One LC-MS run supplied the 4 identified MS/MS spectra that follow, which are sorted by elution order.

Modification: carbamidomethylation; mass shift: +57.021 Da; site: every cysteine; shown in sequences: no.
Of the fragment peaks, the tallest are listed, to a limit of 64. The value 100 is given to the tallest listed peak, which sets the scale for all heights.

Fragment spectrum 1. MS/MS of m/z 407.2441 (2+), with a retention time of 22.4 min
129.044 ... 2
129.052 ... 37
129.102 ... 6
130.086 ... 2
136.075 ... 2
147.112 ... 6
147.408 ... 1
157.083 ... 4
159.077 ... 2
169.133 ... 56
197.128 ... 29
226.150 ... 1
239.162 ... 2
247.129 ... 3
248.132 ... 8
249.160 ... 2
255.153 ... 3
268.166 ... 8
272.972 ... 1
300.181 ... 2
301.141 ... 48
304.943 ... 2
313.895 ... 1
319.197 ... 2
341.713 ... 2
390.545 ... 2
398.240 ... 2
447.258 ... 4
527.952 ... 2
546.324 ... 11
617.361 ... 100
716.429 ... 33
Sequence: PVAVQTAK (99%)
PTMs: none
Protein's organism: Homo sapiens
Fragment ions:
129.044 ... 2 (?)
129.052 ... 37 (?)
129.102 ... 6 (y(1)-H2O)
130.086 ... 2 (y(1)-NH3)
136.075 ... 2 (?)
147.112 ... 6 (y(1))
147.408 ... 1 (?)
157.083 ... 4 (?)
159.077 ... 2 (?)
169.133 ... 56 (a(2))
197.128 ... 29 (b(2))
226.150 ... 1 (?)
239.162 ... 2 (?)
247.129 ... 3 (?)
248.132 ... 8 (?)
249.160 ... 2 (?)
255.153 ... 3 (?)
268.166 ... 8 (b(3))
272.972 ... 1 (?)
300.181 ... 2 (y(6)-H2O²⁺)
301.141 ... 48 (?)
304.943 ... 2 (?)
313.895 ... 1 (?)
319.197 ... 2 (y(3))
341.713 ... 2 (?)
390.545 ... 2 (?)
398.240 ... 2 (precursor-H2O²⁺)
447.258 ... 4 (y(4))
527.952 ... 2 (?)
546.324 ... 11 (y(5))
617.361 ... 100 (y(6))
716.429 ... 33 (y(7))

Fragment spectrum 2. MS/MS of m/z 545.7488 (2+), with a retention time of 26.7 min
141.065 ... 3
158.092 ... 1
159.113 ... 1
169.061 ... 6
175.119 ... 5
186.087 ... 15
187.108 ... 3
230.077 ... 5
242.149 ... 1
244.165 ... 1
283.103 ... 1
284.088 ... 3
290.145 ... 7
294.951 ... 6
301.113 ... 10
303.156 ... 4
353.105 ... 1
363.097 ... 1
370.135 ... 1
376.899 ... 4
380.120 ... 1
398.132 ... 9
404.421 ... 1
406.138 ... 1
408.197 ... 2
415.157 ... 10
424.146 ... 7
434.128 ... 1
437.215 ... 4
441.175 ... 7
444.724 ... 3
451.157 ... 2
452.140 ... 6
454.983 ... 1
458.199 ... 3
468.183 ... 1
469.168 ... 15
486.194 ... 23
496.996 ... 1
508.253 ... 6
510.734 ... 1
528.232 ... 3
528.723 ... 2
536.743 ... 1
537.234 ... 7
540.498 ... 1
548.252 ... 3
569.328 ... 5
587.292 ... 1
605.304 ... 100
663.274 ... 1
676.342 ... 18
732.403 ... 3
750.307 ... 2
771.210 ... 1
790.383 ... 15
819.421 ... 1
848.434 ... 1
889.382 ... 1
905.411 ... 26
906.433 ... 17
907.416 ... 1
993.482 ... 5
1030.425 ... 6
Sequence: ANDNAPAFDR (99%)
PTMs: none
Protein's organism: Homo sapiens
Fragment ions:
141.065 ... 3 (?)
158.092 ... 1 (a(2))
159.113 ... 1 (?)
169.061 ... 6 (b(2)-NH3)
175.119 ... 5 (y(1))
186.087 ... 15 (b(2))
187.108 ... 3 (?)
230.077 ... 5 (int(ND))
242.149 ... 1 (?)
244.165 ... 1 (?)
283.103 ... 1 (b(3)-H2O)
284.088 ... 3 (b(3)-NH3)
290.145 ... 7 (y(2))
294.951 ... 6 (?)
301.113 ... 10 (b(3))
303.156 ... 4 (y(5)²⁺)
353.105 ... 1 (?)
363.097 ... 1 (?)
370.135 ... 1 (?)
376.899 ... 4 (?)
380.120 ... 1 (?)
398.132 ... 9 (b(4)-NH3)
404.421 ... 1 (?)
406.138 ... 1 (?)
408.197 ... 2 (?)
415.157 ... 10 (b(4))
424.146 ... 7 (?)
434.128 ... 1 (?)
437.215 ... 4 (y(3))
441.175 ... 7 (?)
444.724 ... 3 (?)
451.157 ... 2 (?)
452.140 ... 6 (?)
454.983 ... 1 (?)
458.199 ... 3 (a(5))
468.183 ... 1 (b(5)-H2O)
469.168 ... 15 (b(5)-NH3)
486.194 ... 23 (b(5))
496.996 ... 1 (?)
508.253 ... 6 (y(4))
510.734 ... 1 (?)
528.232 ... 3 (?)
528.723 ... 2 (?)
536.743 ... 1 (precursor-H2O²⁺)
537.234 ... 7 (precursor-NH3²⁺)
540.498 ... 1 (?)
548.252 ... 3 (?)
569.328 ... 5 (?)
587.292 ... 1 (y(5)-H2O)
605.304 ... 100 (y(5))
663.274 ... 1 (?)
676.342 ... 18 (y(6))
732.403 ... 3 (?)
750.307 ... 2 (?)
771.210 ... 1 (?)
790.383 ... 15 (y(7))
819.421 ... 1 (?)
848.434 ... 1 (?)
889.382 ... 1 (?)
905.411 ... 26 (y(8))
906.433 ... 17 (?)
907.416 ... 1 (?)
993.482 ... 5 (?)
1030.425 ... 6 (?)

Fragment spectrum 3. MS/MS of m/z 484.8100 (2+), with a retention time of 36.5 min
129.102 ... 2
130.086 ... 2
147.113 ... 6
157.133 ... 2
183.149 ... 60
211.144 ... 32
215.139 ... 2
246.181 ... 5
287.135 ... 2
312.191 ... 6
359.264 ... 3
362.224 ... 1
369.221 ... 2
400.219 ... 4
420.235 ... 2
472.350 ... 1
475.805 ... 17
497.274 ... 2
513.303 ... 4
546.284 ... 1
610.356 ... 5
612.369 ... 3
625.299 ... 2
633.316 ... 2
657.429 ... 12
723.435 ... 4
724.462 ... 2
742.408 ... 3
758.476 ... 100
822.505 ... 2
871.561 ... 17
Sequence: PITGQIIVK (99%)
PTMs: none
Protein's organism: Homo sapiens
Fragment ions:
129.102 ... 2 (y(1)-H2O)
130.086 ... 2 (y(1)-NH3)
147.113 ... 6 (y(1))
157.133 ... 2 (?)
183.149 ... 60 (a(2))
211.144 ... 32 (b(2))
215.139 ... 2 (int(IT))
246.181 ... 5 (y(2))
287.135 ... 2 (int(TGQ))
312.191 ... 6 (b(3))
359.264 ... 3 (y(3))
362.224 ... 1 (?)
369.221 ... 2 (?)
400.219 ... 4 (int(ITGQ))
420.235 ... 2 (?)
472.350 ... 1 (y(4))
475.805 ... 17 (precursor-H2O²⁺)
497.274 ... 2 (b(5))
513.303 ... 4 (?)
546.284 ... 1 (?)
610.356 ... 5 (b(6))
612.369 ... 3 (?)
625.299 ... 2 (?)
633.316 ... 2 (?)
657.429 ... 12 (y(6))
723.435 ... 4 (b(7))
724.462 ... 2 (?)
742.408 ... 3 (?)
758.476 ... 100 (y(7))
822.505 ... 2 (b(8))
871.561 ... 17 (y(8))

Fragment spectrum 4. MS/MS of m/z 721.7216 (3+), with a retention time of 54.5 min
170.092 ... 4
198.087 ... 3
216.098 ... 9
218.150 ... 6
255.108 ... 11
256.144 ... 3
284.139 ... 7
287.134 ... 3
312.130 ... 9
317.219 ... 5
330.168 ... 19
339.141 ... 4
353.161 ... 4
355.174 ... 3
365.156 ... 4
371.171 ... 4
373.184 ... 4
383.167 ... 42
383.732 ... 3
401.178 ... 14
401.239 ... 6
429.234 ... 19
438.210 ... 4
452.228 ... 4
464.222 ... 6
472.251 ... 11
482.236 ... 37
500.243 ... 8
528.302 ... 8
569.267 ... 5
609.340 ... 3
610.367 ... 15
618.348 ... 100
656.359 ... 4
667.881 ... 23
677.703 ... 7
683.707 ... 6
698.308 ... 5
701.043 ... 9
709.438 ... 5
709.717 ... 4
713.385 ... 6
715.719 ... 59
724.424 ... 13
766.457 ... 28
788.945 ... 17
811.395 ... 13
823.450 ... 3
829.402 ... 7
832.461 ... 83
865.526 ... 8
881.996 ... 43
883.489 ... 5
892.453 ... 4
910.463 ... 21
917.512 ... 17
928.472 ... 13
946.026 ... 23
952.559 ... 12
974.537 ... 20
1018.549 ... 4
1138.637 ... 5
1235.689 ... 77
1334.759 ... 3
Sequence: GGTGGAVSELVPWSVGVGHVVAK (99%)
PTMs: none
Protein's organism: Homo sapiens
Fragment ions:
170.092 ... 4 (?)
198.087 ... 3 (b(3)-H2O)
216.098 ... 9 (b(3))
218.150 ... 6 (y(2))
255.108 ... 11 (b(4)-H2O)
256.144 ... 3 (int(PW-CO))
284.139 ... 7 (int(PW))
287.134 ... 3 (int(TGGA))
312.130 ... 9 (b(5)-H2O)
317.219 ... 5 (y(3))
330.168 ... 19 (int(SEL))
339.141 ... 4 (?)
353.161 ... 4 (int(PWS-H2O))
355.174 ... 3 (?)
365.156 ... 4 (?)
371.171 ... 4 (int(PWS))
373.184 ... 4 (a(6))
383.167 ... 42 (b(6)-H2O)
383.732 ... 3 (y(8)²⁺)
401.178 ... 14 (b(6))
401.239 ... 6 (?)
429.234 ... 19 (int(VSEL))
438.210 ... 4 (?)
452.228 ... 4 (?)
464.222 ... 6 (?)
472.251 ... 11 (a(7))
482.236 ... 37 (b(7)-H2O)
500.243 ... 8 (b(7))
528.302 ... 8 (?)
569.267 ... 5 (b(8)-H2O)
609.340 ... 3 (y(12)-H2O²⁺)
610.367 ... 15 (y(6))
618.348 ... 100 (y(12)²⁺)
656.359 ... 4 (?)
667.881 ... 23 (y(13)²⁺)
677.703 ... 7 (?)
683.707 ... 6 (y(21)³⁺)
698.308 ... 5 (b(9)-H2O)
701.043 ... 9 (?)
709.438 ... 5 (y(7))
709.717 ... 4 (?)
713.385 ... 6 (?)
715.719 ... 59 (precursor-H2O³⁺)
724.424 ... 13 (y(14)²⁺)
766.457 ... 28 (y(8))
788.945 ... 17 (y(15)²⁺)
811.395 ... 13 (b(10)-H2O)
823.450 ... 3 (y(16)-H2O²⁺)
829.402 ... 7 (b(10))
832.461 ... 83 (y(16)²⁺)
865.526 ... 8 (y(9))
881.996 ... 43 (y(17)²⁺)
883.489 ... 5 (?)
892.453 ... 4 (?)
910.463 ... 21 (b(11)-H2O)
917.512 ... 17 (y(18)²⁺)
928.472 ... 13 (b(11))
946.026 ... 23 (y(19)²⁺)
952.559 ... 12 (y(10))
974.537 ... 20 (y(20)²⁺)
1018.549 ... 4 (?)
1138.637 ... 5 (y(11))
1235.689 ... 77 (y(12))
1334.759 ... 3 (y(13))

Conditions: Sample source (organism): Homo sapiens. Acquired with HCD fragmentation.